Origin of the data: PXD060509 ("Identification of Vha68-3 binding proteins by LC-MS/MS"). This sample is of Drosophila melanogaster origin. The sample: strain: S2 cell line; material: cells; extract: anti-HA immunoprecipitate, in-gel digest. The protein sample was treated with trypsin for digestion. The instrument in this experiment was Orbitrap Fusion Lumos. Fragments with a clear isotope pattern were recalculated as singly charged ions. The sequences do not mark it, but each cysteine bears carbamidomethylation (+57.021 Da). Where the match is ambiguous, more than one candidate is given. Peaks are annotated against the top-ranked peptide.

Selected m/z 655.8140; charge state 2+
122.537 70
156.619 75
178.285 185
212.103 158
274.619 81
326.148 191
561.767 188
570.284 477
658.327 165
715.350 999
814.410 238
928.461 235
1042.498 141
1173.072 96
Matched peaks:
mz,ion
715.35,y8
570.28,y12++
814.41,y9
928.46,y10
326.15,NPN internal
561.77,y12-NH3++
658.33,y7
212.10,NP internal
1042.50,y11
Likeliest peptide: GNPNNVGGANSGPR
Match probability: 90%
Modifications: none; Explained intensity: 85%; Backbone bonds with an ion: 6 of 13; Protein: La-related protein Larp4B (Larp4B, Q9I7T7); Measured neutral mass: 1309.613 Da